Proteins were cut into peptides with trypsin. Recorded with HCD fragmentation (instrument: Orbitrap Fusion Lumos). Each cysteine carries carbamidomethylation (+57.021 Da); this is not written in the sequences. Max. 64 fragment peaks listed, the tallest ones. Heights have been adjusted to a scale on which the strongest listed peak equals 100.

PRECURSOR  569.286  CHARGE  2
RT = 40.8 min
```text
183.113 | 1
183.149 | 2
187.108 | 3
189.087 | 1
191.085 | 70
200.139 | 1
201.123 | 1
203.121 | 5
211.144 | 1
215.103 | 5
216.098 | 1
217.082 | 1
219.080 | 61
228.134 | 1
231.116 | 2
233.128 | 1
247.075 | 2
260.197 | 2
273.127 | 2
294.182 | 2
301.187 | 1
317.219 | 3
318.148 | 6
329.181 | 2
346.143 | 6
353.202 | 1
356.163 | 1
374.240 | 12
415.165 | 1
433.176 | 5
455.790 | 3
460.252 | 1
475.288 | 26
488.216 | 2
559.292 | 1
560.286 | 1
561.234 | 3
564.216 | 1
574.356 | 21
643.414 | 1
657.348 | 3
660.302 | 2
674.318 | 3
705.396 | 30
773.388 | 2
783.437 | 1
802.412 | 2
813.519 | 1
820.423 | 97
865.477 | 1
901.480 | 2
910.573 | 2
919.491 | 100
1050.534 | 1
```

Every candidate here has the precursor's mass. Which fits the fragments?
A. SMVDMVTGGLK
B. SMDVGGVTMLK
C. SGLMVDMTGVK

SMVDMVTGGLK, candidate A. Matching b and y ions: 15 for A, 8 for B and 1 for C.

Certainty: almost certain
Peaks accounted for:
mz,ion
183.113,internal-VT-H2O
187.108,internal-VD-CO
191.085,a2
201.123,internal-VT
203.121,internal-MV-CO
215.103,internal-VD
216.098,internal-TGG
219.080,b2
228.134,internal-GGL
231.116,internal-MV
247.075,internal-DM
260.197,y2
317.219,y3
318.148,b3
329.181,internal-TGGL
346.143,internal-MVD
353.202,y7(2+)
374.240,y4
415.165,b4-H2O
433.176,b4
460.252,y9(2+)
475.288,y5
560.286,p-H2O(2+)
564.216,b5
574.356,y6
705.396,y7
802.412,y8-H2O
820.423,y8
901.480,y9-H2O
919.491,y9
1050.534,y10